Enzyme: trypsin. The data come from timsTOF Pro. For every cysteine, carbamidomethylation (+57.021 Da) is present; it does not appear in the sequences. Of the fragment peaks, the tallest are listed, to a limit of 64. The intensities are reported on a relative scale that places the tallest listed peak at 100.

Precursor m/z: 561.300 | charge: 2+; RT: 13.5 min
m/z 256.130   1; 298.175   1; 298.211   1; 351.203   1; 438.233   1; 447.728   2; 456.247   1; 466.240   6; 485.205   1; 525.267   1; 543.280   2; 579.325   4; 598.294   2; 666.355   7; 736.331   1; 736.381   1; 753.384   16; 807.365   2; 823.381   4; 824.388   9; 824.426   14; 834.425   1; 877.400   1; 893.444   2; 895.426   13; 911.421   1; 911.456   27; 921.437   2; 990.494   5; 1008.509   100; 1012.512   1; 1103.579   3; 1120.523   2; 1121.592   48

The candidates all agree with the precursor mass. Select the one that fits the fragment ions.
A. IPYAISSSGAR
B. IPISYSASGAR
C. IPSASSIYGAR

C, that is, IPSASSIYGAR.

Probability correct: 99%
Marked peaks: internal PSA 256.130; b3 298.175; b4-H2O 351.203; b5-H2O 438.233; b5 456.247; y4 466.240; b6-H2O 525.267; b6 543.280; y5 579.325; y6 666.355; y7 753.384; y8 824.426; y9-H2O 893.444; y9 911.456; y10-H2O 990.494; y10 1008.509; precursor 1121.592